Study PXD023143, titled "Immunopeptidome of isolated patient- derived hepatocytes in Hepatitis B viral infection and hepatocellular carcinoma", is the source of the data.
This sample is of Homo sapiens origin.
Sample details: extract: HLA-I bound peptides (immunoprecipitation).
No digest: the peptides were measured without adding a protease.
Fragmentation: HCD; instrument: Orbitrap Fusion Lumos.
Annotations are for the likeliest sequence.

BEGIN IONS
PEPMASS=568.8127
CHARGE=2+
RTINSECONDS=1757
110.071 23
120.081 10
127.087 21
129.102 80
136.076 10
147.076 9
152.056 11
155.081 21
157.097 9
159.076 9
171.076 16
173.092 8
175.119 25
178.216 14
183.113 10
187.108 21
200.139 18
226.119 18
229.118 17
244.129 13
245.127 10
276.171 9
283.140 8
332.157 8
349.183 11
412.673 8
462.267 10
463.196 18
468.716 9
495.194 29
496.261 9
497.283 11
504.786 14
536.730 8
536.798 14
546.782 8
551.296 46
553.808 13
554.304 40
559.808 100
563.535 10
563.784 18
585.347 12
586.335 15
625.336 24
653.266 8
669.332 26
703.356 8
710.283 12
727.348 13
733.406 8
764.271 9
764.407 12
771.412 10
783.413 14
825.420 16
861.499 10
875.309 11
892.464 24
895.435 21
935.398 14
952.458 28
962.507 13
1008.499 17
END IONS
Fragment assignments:
y1+ 175.119
y3+ 349.183
y4+ 462.267
y5+ 625.336
y8++ 504.786
b8+ 962.507
y2-NH3+ 245.127
y3-NH3+ 332.157
y6-NH3+ 764.407
y7-NH3+ 892.464
b6-NH3+ 771.412
a2+ 200.139
precursor-H2O++ 559.808
imm. Y 136.076
Peptide call: QVQRYLSSR
Probability correct: 99%
Explained intensity: 26%
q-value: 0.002
Neutral mass: 1135.611 Da
Order not shown by the fragments: V2-R4